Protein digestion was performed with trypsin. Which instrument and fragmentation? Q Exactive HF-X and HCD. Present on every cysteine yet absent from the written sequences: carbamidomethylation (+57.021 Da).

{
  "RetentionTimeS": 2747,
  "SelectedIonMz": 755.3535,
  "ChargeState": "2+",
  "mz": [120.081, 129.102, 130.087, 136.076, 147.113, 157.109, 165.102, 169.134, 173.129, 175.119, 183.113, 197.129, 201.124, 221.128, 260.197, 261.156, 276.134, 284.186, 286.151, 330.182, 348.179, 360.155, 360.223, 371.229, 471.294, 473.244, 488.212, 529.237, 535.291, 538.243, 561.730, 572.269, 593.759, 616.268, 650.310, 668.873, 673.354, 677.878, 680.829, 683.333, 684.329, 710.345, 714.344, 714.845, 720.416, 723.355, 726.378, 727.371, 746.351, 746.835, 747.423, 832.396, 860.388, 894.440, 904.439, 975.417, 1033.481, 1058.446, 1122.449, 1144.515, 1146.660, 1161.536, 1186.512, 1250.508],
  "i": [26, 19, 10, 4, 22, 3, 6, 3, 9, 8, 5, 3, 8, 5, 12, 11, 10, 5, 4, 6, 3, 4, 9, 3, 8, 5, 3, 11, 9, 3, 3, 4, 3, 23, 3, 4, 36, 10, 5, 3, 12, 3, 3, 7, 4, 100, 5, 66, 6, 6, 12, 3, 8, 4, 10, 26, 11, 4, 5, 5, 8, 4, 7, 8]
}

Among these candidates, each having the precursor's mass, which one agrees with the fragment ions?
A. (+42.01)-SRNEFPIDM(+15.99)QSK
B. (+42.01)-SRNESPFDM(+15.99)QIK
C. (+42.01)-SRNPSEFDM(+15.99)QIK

B; (+42.01)-SRNESPFDM(+15.99)QIK.

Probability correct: 99%
Fragment matches: immonium F 120.081 | y1-H2O 129.102 | y1-NH3 130.087 | y1 147.113 | y2 260.197 | b2 286.151 | internal-PFD 360.155 | y3-NH3 371.229 | y4-CH4SO 471.294 | b8²⁺ 488.212 | b4 529.237 | y4 535.291 | b9²⁺ 561.730 | b5 616.268 | precursor-CH4SO²⁺ 723.355 | precursor-H2O²⁺ 746.351 | precursor-NH3²⁺ 746.835 | a7 832.396 | b7 860.388 | y7 894.440 | b8 975.417 | b9 1122.449 | b10-CH4SO 1186.512 | b10 1250.508
Looks chimeric with: VTFQESDNDIVNK/2 at m/z 754.87, with b2 201.124 | y2 261.156 | y3 360.223 | y8 904.439 | y9 1033.481 | y10 1161.536